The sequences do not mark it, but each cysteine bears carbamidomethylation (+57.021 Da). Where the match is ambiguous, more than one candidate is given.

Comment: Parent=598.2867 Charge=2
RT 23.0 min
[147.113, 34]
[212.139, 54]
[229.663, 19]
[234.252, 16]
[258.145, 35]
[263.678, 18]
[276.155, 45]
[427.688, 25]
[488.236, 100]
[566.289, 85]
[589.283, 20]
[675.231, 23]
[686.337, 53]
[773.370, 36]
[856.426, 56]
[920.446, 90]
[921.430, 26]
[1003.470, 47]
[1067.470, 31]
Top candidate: KM[Oxidation]FSPTPDEK (prob. 99%)
Modifications: oxidation on M2
Molecular formula: C52H82N12O18S
Theoretical neutral mass: 1194.5591 Da
Backbone bonds with an ion: 7 of 9
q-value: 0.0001
Source protein: Carboxypeptidase Z (Cpz, Q8R4V4)
Location: 405-414
Organism: Mus musculus
Observed mass: 1194.559 Da
Fragment matches: 147.113 = y1, 212.139 = b2-CH4SO, 258.145 = y2-H2O, 276.155 = y2, 488.236 = y4, 566.289 = p-CH4SO++, 589.283 = y5, 686.337 = y6, 773.370 = y7, 856.426 = b8-CH4SO, 1003.470 = y9-CH4SO, 1067.470 = y9

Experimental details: The sample comes from Mus musculus. The protein sample was treated with trypsin for digestion. Acquisition details: instrument Q Exactive, fragmentation HCD.